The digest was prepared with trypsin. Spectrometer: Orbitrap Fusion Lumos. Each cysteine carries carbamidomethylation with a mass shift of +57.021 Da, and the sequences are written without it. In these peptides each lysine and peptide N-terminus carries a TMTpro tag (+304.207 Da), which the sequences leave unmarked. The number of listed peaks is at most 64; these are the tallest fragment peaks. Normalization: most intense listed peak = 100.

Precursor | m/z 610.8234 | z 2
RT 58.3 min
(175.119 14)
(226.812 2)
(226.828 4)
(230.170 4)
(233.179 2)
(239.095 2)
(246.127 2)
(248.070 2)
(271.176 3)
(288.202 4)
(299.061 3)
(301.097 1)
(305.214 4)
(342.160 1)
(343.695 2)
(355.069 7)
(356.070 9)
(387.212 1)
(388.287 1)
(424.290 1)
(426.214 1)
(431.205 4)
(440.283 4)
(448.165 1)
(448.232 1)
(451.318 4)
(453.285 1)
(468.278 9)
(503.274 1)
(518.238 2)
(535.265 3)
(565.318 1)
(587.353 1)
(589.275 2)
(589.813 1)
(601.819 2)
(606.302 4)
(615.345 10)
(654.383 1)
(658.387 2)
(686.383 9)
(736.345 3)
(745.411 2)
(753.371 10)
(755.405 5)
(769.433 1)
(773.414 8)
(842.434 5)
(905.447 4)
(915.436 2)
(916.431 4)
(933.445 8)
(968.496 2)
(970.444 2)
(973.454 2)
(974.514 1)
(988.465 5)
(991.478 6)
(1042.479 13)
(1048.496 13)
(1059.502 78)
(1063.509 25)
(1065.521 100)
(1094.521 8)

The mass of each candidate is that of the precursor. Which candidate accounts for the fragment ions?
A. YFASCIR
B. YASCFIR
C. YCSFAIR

Answer A: YFASCIR.

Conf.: 0.99
Assignments: y1 (175.12), y2-NH3 (271.18), y2 (288.20), intact tag (305.21), y3-NH3 (431.21), a1 (440.28), y3 (448.23), b1 (468.28), y4-NH3 (518.24), y4 (535.27), a2 (587.35), y5-NH3 (589.28), precursor-H2O++ (601.82), y5 (606.30), b2 (615.35), a3 (658.39), b3 (686.38), y6-NH3 (736.35), y6 (753.37), b4-H2O (755.41), b4 (773.41), a5 (905.45), b5-H2O (915.44), b5 (933.45)